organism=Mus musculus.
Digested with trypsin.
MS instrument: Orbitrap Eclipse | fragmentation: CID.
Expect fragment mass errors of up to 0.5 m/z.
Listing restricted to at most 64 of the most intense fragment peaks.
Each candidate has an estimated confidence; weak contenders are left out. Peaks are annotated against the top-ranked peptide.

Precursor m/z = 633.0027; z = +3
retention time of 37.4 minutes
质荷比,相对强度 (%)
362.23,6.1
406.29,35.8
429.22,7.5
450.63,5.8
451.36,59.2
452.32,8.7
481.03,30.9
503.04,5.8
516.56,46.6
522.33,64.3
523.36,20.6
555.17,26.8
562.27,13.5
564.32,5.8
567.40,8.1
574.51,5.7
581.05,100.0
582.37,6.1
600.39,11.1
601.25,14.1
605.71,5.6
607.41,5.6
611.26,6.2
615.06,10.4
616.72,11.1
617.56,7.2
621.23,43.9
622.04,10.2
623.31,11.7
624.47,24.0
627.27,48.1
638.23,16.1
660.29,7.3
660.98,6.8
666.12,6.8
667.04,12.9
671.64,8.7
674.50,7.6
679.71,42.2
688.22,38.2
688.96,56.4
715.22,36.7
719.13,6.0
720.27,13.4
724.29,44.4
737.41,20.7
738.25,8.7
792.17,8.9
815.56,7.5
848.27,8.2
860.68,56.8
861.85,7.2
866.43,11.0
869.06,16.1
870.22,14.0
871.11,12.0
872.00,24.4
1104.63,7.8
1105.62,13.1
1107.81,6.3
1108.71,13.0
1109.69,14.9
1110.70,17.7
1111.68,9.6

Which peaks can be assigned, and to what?
b8^2+: 581.05
y2: 522.33
y1: 451.36
parent-H2O^3+: 627.27
b7^2+: 516.56
b11^2+: 724.29
b10^2+: 688.22
b6^2+: 481.03
b2: 555.17
y4: 737.41
y2 isotope: 523.36
b9^2+: 638.23
y3: 623.31
y5: 866.43
y4 isotope: 738.25
y1 isotope: 452.32
y10^2+: 671.64
b5^2+: 429.22

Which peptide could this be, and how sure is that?
(+304.21)-IHMGNCAENTAK(+304.21) - 0.99

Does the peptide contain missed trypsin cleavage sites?
None.

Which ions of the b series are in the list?
b2, b5, b6, b7, b8, b9, b10 and b11.

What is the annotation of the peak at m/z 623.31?
The ion observed at m/z 623.31 is y3. It represents the last 3 residues (TAK), charge 1+.

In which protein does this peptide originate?
Acetyl-CoA acetyltransferase, mitochondrial (Acat1, Q8QZT1), residues 188 to 199.